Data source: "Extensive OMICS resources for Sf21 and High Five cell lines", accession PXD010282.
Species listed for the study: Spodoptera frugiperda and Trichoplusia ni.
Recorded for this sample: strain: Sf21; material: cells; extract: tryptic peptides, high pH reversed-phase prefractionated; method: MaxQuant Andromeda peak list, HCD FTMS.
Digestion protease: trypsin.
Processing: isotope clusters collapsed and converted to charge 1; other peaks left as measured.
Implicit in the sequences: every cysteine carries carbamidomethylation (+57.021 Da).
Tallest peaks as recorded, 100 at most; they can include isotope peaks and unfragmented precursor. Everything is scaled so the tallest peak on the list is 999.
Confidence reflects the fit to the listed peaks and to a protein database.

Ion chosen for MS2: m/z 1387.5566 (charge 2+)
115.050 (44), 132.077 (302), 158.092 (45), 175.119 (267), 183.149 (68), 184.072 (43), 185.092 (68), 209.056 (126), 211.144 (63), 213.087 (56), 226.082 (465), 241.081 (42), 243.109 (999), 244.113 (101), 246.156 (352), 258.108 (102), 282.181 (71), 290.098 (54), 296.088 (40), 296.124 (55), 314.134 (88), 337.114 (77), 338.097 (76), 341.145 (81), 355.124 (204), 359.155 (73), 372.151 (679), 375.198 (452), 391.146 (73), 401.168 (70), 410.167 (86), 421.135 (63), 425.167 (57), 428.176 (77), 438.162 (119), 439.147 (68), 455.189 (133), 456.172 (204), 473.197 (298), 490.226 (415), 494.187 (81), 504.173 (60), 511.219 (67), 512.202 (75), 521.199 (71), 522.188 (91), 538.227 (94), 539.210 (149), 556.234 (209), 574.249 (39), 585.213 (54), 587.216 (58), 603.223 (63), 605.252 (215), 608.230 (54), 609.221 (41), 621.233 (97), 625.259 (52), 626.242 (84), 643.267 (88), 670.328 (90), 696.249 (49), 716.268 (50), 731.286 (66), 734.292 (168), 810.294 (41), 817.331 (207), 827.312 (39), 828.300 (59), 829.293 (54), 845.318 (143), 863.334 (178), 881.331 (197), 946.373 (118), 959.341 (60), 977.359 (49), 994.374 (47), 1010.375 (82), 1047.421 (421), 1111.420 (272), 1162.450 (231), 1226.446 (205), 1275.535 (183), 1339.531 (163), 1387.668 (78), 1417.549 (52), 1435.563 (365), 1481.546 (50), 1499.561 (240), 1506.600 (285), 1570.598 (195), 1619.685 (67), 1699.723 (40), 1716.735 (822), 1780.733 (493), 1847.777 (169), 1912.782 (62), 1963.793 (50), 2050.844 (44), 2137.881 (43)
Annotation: 175.119: y1 +R; 246.156: y2 +A; 375.198: y3 +E; 490.226: y4 +D; 605.252: y5 +D; 734.292: y6 +E; 881.331: y7 +M(ox); 1010.375: y8 +E; 1111.420: y9 +T; 1226.446: y10 +D; 1339.531: y11 +L; 1499.561: y12 +C; 1570.598: y13 +A; 1780.733: y15 +PL; 243.109: b2 +NQ; 372.151: b3 +E; 473.197: b4 +T; 574.249: b5 +T; 863.334: b8 +SSD; 994.374: b9 +M; 158.092: y1-NH3; 817.331: y7-CH4SO; 946.373: y8-CH4SO; 1047.421: y9-CH4SO; 1162.450: y10-CH4SO; 1275.535: y11-CH4SO; 1435.563: y12-CH4SO; 1481.546: y12-H2O; 1506.600: y13-CH4SO; 1619.685: y14-CH4SO; 1716.735: y15-CH4SO; 1847.777: y16-CH4SO; 226.082: b2-NH3; 355.124: b3-NH3; 455.189: b4-H2O; 456.172: b4-NH3; 556.234: b5-H2O; 643.267: b6-H2O; 731.286: b7-NH3; 845.318: b8-H2O; 977.359: b9-NH3; 183.149: internal PL-CO; 211.144: internal PL; 258.108: internal QE; 282.181: internal PLA; 290.098: internal SSD; 341.145: internal QET-H2O; 359.155: internal QET; 391.146: internal TSSD; 421.135: internal SSDM; 244.113: b2 iso1
Proposed sequence: NQETTSSDMPLACLDTEM(ox)EDDEAR
Reliability: firm, 99%
PTMs: oxidation on M18
Monoisotopic mass: 2773.1001 Da
Mass error: -0.5 ppm
Intensity explained: 76%
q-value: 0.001